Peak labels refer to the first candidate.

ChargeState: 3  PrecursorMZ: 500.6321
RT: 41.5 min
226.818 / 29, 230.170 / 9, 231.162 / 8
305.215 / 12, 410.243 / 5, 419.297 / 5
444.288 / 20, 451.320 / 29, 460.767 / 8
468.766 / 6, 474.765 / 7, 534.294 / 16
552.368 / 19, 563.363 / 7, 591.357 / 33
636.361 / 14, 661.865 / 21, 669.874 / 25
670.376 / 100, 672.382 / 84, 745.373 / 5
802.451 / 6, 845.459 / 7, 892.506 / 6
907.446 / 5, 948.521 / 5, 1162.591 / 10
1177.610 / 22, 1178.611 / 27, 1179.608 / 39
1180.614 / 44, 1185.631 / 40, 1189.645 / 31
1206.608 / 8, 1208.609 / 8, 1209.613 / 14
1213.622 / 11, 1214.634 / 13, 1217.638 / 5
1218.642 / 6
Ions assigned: 451.320 y1 +K[TMTpro], 552.368 y2 +T, 892.506 y5 +PNE, 231.162 b1^2 +[TMTpro]-R, 410.243 b4^2 +FPN, 948.521 b5 +E, 474.765 b5^2, 591.357 b2-NH3, 802.451 b4-NH3, 305.215 tag ion
Top candidate: [TMTpro]-RFPNETK[TMTpro] 99%
Calculated monoisotopic mass: 1498.8753 Da; Explained intensity: 17%; Backbone bonds with an ion: 5 of 6; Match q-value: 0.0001; Order taken from the database: P3-N4

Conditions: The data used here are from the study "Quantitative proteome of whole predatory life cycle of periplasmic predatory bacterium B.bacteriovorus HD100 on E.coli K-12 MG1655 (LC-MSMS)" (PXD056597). Sample organism: Bdellovibrio bacteriovorus HD100. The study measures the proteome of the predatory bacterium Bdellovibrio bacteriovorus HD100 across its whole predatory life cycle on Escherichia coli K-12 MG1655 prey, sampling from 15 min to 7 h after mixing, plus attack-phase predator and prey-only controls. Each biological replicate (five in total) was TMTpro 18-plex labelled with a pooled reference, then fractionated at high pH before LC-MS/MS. Protease: trypsin. MS used: Orbitrap Fusion Lumos.